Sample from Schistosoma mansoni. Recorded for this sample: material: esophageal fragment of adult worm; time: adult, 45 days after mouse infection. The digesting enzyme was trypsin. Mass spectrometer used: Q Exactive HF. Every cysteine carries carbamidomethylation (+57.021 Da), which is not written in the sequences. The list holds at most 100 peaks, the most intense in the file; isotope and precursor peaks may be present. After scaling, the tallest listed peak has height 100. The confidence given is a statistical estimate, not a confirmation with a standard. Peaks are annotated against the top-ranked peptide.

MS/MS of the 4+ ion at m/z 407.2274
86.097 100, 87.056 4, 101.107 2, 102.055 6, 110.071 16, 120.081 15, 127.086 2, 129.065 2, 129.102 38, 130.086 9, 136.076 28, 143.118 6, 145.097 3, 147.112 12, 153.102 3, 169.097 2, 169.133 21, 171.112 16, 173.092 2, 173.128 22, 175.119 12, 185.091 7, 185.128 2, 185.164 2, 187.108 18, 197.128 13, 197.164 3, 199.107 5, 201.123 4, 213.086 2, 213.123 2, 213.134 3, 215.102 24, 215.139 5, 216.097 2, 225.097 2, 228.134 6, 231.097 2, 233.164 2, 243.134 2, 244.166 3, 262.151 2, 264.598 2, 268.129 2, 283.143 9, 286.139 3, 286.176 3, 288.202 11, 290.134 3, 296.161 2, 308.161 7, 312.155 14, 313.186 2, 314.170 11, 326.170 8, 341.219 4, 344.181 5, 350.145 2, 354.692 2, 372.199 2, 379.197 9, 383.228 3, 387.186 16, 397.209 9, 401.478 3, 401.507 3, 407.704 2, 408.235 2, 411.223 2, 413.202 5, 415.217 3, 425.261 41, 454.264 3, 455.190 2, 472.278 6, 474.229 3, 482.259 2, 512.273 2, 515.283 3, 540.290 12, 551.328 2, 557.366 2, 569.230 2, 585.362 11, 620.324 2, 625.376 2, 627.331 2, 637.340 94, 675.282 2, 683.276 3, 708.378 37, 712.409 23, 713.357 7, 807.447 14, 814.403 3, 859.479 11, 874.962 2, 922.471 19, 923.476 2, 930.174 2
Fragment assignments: 147.112 y1 | 713.357 y6 | 814.403 y7 | 472.278 b4 | 585.362 b5 | 129.102 y1-H2O | 130.086 y1-NH3 | 512.273 y9-H2O++ | 454.264 b4-H2O | 341.219 b6-NH3++ | 101.107 a1 | 557.366 a5 | 86.097 imm. L/I | 87.056 imm. N | 102.055 imm. E | 110.071 imm. H
Proposed sequence: KLTEIINTSHENVK
ID confidence: probable
Modifications: none
Theoretical neutral mass: 1624.8784 Da
Error: +1.3 ppm
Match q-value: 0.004
Protein: Glycerol-3-phosphate dehydrogenase [NAD(+)] (C4Q5J8)
Order not shown by the fragments: K1-E4, I6-N7, S9-V13
Probable co-eluting peptide: TPVDVAPDHLR, 3+, precursor 407.22. Ions: 175.119 y1 | 199.107 b2 | 288.202 y2 | 413.202 b4 | 425.261 y3 | 540.290 y4 | 637.340 y5 | 708.378 y6 | 807.447 y7 | 922.471 y8